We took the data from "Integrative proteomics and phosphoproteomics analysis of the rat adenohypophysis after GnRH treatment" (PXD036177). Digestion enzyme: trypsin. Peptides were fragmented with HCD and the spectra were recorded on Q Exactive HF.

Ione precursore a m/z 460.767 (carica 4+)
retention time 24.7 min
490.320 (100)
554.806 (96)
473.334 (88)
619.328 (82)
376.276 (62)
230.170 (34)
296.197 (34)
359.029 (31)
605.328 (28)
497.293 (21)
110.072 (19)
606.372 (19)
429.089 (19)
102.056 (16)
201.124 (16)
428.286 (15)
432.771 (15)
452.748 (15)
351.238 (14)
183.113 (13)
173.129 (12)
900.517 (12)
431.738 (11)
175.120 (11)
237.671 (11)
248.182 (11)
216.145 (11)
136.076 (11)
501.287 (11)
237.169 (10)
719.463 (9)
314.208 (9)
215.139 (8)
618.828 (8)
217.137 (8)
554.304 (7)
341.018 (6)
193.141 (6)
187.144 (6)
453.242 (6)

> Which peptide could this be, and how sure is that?
(tmt)-NK(tmt)YEDEINK(tmt) (confidence 99%)

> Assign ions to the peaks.
102.056,E immonium
136.076,Y immonium
230.170,cleaved tag
351.238,b2^2
376.276,y1
432.771,b3^2
490.320,y2
497.293,b4^2
554.806,b5^2
619.328,b6^2

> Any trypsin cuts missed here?
No cut occurred after K2, so the count is 1.

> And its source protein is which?
Keratin, type II cytoskeletal 5 (Krt5, Q6P6Q2), residues 252 to 260 (shared; other genes: 7).

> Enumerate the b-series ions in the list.
b2, b3, b4, b5 and b6.

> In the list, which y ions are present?
y1 and y2.